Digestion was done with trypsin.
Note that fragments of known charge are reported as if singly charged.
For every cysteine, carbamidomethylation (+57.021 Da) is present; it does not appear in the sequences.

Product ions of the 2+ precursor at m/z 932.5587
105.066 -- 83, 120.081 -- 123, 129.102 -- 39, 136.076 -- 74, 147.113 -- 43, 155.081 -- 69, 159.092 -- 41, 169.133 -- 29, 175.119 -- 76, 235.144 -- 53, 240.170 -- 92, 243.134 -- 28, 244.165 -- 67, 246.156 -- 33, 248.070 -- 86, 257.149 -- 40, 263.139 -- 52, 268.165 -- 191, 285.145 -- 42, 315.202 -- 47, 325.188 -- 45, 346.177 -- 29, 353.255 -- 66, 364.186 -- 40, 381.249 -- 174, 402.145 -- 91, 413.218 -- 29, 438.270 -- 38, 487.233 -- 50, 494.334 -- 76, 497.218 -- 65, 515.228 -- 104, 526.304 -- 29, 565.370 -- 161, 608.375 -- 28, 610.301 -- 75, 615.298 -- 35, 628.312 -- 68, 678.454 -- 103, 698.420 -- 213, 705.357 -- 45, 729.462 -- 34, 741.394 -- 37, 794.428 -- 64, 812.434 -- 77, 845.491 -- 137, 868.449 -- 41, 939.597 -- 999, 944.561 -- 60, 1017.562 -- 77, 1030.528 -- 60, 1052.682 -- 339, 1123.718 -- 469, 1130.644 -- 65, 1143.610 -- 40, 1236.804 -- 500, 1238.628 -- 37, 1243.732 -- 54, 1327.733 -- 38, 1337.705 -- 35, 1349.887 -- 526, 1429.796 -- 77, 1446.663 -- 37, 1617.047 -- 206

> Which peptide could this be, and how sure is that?
SCPGIILALPILGITLGR 99%

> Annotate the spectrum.
internal PG 155.081, y1 175.119, b2 248.070, internal PGI 268.165, internal PGII 381.249, b4 402.145, a5 487.233, internal PGIIL 494.334, b5-H2O 497.218, b5 515.228, internal PGIILA 565.370, b6-H2O 610.301, b6 628.312, y7 729.462, b7 741.394, b8-H2O 794.428, b8 812.434, y9 939.597, y10 1052.682, y11 1123.718, y12 1236.804, y13 1349.887, y16 1617.047

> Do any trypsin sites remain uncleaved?
No site was missed.